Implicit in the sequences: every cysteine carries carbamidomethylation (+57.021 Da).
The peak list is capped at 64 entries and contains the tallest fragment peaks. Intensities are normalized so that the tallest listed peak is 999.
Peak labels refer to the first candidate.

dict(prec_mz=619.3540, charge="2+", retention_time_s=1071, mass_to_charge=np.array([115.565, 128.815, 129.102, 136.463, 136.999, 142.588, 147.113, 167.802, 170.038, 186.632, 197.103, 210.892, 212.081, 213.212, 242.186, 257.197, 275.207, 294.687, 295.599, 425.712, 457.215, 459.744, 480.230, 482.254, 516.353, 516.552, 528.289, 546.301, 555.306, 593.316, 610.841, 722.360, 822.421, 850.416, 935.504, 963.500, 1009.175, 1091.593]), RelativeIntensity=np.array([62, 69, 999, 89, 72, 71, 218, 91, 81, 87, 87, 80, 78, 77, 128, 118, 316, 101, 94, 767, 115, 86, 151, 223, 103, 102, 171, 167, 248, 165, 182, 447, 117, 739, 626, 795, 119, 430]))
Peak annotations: {"129.102": "y1-H2O+", "963.500": "b8+", "425.712": "b7++", "850.416": "b7+", "935.504": "a8+", "722.360": "b6+", "1091.593": "b9+", "275.207": "y2+", "482.254": "b8++", "147.113": "y1+", "610.841": "parent-NH3++", "546.301": "b9++", "593.316": "b5+", "480.230": "b4+", "242.186": "int(LK)", "257.197": "y2-H2O+", "822.421": "a7+", "516.353": "y4+", "197.103": "b2-NH3+"}
Peptide: GREHIEQLKK, 99%
Formula: C53H92N18O16; Mass error: -0.3 ppm; Intensity explained: 78%; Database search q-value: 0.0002; Neutral mass: 1236.693 Da; Residues whose order the peaks leave open: G1-H4

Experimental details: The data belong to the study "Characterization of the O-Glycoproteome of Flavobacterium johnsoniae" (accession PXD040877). Biological source: Flavobacterium johnsoniae UW101. For digestion, trypsin was used. Which instrument? Orbitrap Fusion Lumos.